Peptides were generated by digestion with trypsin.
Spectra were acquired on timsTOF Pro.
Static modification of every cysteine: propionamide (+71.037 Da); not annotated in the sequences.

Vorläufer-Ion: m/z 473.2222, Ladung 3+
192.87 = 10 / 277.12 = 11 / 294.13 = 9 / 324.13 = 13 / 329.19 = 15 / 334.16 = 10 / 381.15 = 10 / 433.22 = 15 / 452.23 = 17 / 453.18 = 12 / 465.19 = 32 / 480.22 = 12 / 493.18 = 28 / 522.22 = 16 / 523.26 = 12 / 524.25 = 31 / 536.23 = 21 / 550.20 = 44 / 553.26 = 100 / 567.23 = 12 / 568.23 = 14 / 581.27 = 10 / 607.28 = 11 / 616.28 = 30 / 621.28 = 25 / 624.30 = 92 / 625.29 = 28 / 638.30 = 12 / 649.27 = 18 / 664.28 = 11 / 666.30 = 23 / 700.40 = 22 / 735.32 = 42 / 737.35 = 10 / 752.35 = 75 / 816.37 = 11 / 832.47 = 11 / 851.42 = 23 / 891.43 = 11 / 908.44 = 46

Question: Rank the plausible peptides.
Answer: WADHGVQACFGR
ID confidence: very high

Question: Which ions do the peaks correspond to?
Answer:
  553.26 y4
  624.30 y5
  752.35 y6
  908.44 y8
  735.32 y6-NH3
  616.28 y11++
  666.30 b6
  851.42 y7
  536.23 y4-NH3
  324.13 internal ADH
  523.26 y9++
  638.30 a6
  567.23 b5
  891.43 y8-NH3
  607.28 y11-H2O++
  381.15 internal ADHG